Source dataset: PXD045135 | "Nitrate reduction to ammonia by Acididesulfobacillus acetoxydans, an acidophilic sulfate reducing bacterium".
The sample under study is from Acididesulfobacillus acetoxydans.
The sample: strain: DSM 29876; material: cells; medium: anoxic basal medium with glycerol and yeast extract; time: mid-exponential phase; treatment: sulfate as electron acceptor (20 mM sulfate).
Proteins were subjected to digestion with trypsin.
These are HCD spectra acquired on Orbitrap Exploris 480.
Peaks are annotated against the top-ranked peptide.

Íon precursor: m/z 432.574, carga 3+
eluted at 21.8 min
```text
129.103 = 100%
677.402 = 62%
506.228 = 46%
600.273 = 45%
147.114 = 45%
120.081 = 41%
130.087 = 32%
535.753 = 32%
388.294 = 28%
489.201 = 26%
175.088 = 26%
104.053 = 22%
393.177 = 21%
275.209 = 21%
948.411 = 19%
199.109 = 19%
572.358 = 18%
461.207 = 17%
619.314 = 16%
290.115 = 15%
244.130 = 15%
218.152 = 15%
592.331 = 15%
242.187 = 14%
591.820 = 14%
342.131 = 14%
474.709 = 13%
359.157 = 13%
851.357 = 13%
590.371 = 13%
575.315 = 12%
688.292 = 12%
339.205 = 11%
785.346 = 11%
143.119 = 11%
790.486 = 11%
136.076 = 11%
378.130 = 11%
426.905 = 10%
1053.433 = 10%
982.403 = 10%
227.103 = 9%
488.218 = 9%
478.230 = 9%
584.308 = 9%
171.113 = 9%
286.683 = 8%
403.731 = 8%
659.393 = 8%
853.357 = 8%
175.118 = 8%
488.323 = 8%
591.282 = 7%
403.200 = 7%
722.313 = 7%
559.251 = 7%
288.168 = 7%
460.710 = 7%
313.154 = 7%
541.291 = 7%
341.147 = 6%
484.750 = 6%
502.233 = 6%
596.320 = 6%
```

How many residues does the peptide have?
The peptide has 10 residues.

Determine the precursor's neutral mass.
Evaluating 3 × (m/z − 1.00728) gives 1294.700 Da.

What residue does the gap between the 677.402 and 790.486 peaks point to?
The gap equals 113.084 and corresponds to leucine or isoleucine (L/I), which has a residue mass of 113.084.

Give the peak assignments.
120.081 → imm. F
129.103 → y1-18
130.087 → y1-17
147.114 → y1
227.103 → b2-17
242.187 → internal-LK
244.130 → b2
275.209 → y2
290.115 → internal-SW(ox)
339.205 → y5(2+)
341.147 → b3-18
342.131 → b3-17
359.157 → b3
378.130 → internal-DDF
388.294 → y3
403.200 → internal-LSW(ox)
478.230 → a4
488.218 → b4-18
489.201 → b4-17
506.228 → b4
572.358 → y4-18
584.308 → y9(2+)
590.371 → y4
619.314 → b5
659.393 → y5-18
677.402 → y5
790.486 → y6

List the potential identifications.
KDDFLSW(ox)LKK, 90%

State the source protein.
4Fe-4S ferredoxin-type, iron-sulphur binding domain protein (DEACI_4124, A0A8S0X1U4), residues 7 to 16.

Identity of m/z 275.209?
m/z 275.209, ion y2, the last 2 residues (KK), charge 1+.

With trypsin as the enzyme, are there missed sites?
After K1 and K9; 2 in total.

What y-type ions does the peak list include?
y1, y2, y3, y4, y5, y6 and y9.